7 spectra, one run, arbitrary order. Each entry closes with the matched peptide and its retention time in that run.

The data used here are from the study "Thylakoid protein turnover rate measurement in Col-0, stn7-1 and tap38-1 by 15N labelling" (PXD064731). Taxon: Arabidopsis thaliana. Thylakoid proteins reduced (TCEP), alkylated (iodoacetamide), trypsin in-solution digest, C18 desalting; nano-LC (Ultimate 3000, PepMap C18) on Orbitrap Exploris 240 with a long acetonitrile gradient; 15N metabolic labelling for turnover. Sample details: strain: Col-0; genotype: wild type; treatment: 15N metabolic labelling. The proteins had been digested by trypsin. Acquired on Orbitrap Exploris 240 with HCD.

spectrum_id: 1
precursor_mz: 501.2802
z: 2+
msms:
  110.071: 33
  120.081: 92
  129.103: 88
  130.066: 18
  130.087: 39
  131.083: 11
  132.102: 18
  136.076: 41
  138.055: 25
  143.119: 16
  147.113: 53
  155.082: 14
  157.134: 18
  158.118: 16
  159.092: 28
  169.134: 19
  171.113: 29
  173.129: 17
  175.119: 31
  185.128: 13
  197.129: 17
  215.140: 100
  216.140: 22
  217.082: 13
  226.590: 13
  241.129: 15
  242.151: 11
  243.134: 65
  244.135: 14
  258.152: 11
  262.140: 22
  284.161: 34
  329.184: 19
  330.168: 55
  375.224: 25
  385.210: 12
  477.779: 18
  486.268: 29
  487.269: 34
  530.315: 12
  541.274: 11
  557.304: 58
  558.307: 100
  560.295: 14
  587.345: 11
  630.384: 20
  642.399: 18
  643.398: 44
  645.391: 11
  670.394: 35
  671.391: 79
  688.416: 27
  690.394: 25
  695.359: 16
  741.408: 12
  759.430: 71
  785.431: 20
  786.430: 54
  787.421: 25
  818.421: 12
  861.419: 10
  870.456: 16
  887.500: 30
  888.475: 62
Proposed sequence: IEEAAILDK (prob. 0.98)
Interpreted peaks:
  147.113 y1
  262.140 y2
  375.224 y3
  630.384 y6
  759.430 y7
  888.475 y8
  243.134 b2
  129.103 y1-18
  130.087 y1-17
  870.456 y8-18
  215.140 a2
  385.210 internal EAAI
  216.140 a2 iso1
RT: 28.7 min

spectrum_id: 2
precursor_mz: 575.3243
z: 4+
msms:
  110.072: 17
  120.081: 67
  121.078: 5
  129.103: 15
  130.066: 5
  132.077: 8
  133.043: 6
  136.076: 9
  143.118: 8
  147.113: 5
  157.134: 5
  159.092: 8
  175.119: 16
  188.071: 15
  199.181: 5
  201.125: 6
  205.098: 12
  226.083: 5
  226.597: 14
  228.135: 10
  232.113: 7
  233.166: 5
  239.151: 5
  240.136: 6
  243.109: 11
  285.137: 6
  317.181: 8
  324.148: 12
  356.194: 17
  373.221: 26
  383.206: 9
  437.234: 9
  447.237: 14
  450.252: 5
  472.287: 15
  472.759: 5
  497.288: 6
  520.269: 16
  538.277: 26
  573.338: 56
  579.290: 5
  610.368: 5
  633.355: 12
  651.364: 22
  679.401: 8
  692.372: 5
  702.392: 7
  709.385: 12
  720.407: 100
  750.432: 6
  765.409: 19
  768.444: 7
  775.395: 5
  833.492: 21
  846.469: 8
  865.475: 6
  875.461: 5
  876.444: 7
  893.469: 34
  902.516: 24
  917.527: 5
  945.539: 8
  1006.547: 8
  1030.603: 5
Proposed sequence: HFVLLSAIC[Carbamidomethyl]VQKPLLEFQR (prob. 0.99)
Interpreted peaks:
  175.119 y1
  450.252 y3
  579.290 y4
  692.372 y5
  902.516 y7
  1030.603 y8
  709.385 y11^2+
  285.137 b2
  497.288 b4
  610.368 b5
  768.444 b7
  679.401 b6-18
  750.432 b7-18
  110.072 Imm-H
  120.081 Imm-F
  133.043 Imm-C(cam)
Likely interfering peptide: HWITINQLFTVPTR (3+, m/z 575.99): b2 324.148, y3 373.221, b3 437.234, y4 472.287, b4 538.277, y5 573.338, b5 651.364, y6 720.407, b6 765.409, y7 833.492, b7 893.469, b8 1006.547
RT: 64.4 min

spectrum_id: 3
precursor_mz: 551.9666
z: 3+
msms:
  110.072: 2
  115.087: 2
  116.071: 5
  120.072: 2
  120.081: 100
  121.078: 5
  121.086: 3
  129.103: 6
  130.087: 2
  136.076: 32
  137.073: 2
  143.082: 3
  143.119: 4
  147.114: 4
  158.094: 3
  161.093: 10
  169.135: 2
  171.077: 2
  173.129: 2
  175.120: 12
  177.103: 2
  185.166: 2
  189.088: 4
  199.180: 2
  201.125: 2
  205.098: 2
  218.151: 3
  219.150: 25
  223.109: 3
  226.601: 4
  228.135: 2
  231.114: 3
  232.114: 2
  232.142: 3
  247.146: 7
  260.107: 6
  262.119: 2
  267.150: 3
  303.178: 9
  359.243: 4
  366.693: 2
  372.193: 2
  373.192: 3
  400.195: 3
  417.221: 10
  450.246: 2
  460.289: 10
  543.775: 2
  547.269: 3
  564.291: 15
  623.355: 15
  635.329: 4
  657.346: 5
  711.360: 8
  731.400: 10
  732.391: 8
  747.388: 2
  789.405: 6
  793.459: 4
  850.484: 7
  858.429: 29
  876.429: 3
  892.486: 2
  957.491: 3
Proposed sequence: VC[Carbamidomethyl]ILGGGFGGLYTALR (prob. 0.99)
Interpreted peaks:
  175.120 y1
  359.243 y3
  460.289 y4
  623.355 y5
  793.459 y7
  850.484 y8
  260.107 b2
  373.192 b3
  657.346 b7
  158.094 y1-17
  303.178 y5-18^2+
  232.114 a2
  177.103 internal GF-28
  205.098 internal GF
  228.135 internal LGG
  262.119 internal GGF
  120.081 Imm-F
  136.076 Imm-Y
  121.086 Imm-F iso1
Likely interfering peptide: FVFFNFQR (2+, m/z 552.79): b2 247.146, y3 450.246, y4 564.291, y5 711.360, y6 858.429
RT: 70.4 min

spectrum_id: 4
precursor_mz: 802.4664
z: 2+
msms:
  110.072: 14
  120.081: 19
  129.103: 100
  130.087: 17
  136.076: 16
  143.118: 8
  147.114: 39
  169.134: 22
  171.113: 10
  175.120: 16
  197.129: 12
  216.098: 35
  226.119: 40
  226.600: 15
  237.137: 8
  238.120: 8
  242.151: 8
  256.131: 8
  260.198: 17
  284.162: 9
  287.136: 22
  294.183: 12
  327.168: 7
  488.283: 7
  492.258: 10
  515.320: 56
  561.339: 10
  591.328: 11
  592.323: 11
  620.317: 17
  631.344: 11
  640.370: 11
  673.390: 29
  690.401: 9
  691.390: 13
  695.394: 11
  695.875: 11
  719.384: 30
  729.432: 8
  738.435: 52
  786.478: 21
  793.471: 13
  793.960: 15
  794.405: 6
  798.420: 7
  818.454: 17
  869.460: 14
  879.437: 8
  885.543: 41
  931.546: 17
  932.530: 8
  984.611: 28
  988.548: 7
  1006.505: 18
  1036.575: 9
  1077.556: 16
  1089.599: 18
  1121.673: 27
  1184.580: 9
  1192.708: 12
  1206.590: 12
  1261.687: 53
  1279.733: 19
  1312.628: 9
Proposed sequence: GAPVSAHVVIGTPGTLK (prob. 0.99)
Interpreted peaks:
  147.114 y1
  260.198 y2
  515.320 y5
  673.390 y7
  786.478 y8
  885.543 y9
  984.611 y10
  1121.673 y11
  561.339 y11^2+
  1192.708 y12
  1279.733 y13
  640.370 y13^2+
  738.435 y15^2+
  226.119 b3
  620.317 b7
  719.384 b8
  818.454 b9
  931.546 b10
  1089.599 b12
  129.103 y1-18
  130.087 y1-17
  729.432 y15-18^2+
  592.323 a7
  691.390 a8
  143.118 internal IG-28
  169.134 internal PV-28
  171.113 internal IG
  197.129 internal PV
  237.137 internal HV
  238.120 internal GTP-18
  256.131 internal GTP
  284.162 internal PVS
  492.258 internal PVSAH
  591.328 internal PVSAHV
  110.072 Imm-H
RT: 32.1 min

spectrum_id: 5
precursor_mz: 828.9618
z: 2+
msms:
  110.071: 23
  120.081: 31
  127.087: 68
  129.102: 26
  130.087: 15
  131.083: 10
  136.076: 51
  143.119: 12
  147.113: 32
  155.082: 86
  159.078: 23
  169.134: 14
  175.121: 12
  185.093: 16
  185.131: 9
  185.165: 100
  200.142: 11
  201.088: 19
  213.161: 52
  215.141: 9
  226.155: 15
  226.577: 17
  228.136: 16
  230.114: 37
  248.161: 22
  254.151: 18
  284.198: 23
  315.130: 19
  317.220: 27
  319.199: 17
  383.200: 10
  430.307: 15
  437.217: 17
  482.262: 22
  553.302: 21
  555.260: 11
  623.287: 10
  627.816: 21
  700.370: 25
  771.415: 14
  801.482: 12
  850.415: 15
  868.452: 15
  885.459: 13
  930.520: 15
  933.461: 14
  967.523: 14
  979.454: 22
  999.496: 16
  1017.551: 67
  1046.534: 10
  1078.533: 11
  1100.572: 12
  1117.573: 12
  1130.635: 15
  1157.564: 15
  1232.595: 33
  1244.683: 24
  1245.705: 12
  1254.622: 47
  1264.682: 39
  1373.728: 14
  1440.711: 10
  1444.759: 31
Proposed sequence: VIAENLSEEEIIGLK (prob. 0.99)
Interpreted peaks:
  147.113 y1
  317.220 y3
  430.307 y4
  801.482 y7
  930.520 y8
  1017.551 y9
  1130.635 y10
  1244.683 y11
  1373.728 y12
  1444.759 y13
  213.161 b2
  284.198 b3
  129.102 y1-18
  130.087 y1-17
  185.165 a2
  315.130 internal AEN
RT: 55.2 min

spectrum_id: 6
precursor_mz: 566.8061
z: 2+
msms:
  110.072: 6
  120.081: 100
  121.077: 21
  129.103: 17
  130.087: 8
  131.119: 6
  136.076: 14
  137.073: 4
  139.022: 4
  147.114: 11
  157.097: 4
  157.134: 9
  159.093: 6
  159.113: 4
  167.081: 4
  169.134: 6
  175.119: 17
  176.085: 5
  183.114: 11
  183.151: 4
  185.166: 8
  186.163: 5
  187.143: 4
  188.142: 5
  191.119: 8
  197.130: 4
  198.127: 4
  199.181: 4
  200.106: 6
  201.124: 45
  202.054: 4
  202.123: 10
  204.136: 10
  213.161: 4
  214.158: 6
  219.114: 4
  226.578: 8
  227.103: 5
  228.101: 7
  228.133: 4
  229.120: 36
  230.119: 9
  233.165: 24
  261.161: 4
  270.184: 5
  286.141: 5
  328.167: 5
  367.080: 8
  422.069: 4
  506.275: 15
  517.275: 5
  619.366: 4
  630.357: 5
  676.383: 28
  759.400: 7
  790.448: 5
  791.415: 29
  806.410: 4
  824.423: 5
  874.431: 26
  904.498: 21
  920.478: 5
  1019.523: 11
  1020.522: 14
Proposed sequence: LDLDGLSMLR (prob. 0.99)
Interpreted peaks:
  175.119 y1
  506.275 y4
  619.366 y5
  676.383 y6
  791.415 y7
  904.498 y8
  1019.523 y9
  229.120 b2
  201.124 a2
  286.141 internal LDG
  1020.522 y9 iso1
RT: 62.9 min

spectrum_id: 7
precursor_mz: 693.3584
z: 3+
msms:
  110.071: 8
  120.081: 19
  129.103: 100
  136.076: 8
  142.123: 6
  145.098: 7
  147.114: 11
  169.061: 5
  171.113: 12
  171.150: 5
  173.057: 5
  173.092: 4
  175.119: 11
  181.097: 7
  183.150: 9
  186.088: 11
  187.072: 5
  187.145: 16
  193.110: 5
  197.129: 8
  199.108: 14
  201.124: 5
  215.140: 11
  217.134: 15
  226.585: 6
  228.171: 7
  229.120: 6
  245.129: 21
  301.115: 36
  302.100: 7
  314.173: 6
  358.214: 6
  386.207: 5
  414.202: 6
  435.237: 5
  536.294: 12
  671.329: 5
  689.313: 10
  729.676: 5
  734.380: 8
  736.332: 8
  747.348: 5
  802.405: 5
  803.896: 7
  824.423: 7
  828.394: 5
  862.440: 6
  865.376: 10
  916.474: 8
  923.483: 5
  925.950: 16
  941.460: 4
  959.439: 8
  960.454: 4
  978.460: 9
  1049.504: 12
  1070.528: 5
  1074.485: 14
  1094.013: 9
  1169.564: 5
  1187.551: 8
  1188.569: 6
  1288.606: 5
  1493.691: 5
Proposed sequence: KVPFISEDIALEC[Carbamidomethyl]EGKDK (prob. 0.99)
Interpreted peaks:
  147.114 y1
  736.332 y6
  865.376 y7
  978.460 y8
  1049.504 y9
  1493.691 y13
  747.348 y13^2+
  803.896 y14^2+
  925.950 y16^2+
  228.171 b2
  916.474 b8
  129.103 y1-18
  960.454 y8-18
  120.081 Imm-F
RT: 40.6 min